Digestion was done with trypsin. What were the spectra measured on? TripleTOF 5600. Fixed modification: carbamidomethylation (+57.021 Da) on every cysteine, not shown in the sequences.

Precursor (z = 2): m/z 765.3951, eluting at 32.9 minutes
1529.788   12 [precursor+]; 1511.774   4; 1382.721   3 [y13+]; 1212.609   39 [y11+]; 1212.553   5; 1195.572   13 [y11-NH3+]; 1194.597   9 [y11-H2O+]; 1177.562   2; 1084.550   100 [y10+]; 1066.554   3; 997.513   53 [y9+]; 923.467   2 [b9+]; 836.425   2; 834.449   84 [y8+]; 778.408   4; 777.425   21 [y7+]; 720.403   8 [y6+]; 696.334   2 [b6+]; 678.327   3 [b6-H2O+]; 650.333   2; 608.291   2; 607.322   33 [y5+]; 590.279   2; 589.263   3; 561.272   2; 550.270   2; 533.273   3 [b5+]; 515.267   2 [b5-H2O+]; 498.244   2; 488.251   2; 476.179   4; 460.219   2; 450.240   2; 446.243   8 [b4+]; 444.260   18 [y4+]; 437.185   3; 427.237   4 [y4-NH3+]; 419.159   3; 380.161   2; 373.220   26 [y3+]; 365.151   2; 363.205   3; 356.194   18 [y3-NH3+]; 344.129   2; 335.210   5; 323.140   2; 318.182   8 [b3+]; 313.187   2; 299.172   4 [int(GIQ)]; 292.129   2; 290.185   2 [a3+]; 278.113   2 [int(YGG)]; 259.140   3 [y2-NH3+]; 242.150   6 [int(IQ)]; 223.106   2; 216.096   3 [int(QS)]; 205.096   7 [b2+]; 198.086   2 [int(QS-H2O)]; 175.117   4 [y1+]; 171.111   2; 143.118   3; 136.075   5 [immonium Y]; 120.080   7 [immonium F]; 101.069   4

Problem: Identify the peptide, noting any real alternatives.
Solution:
1. FGIQSYGGIYAPTR (99%)

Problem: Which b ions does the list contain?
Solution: b2, b3, b4, b5, b6 and b9.

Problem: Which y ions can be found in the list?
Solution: y1, y3, y4, y5, y6, y7, y8, y9, y10, y11 and y13.

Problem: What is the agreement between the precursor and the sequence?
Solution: Compared with the calculated m/z (765.3910), the error amounts to +5.4 ppm.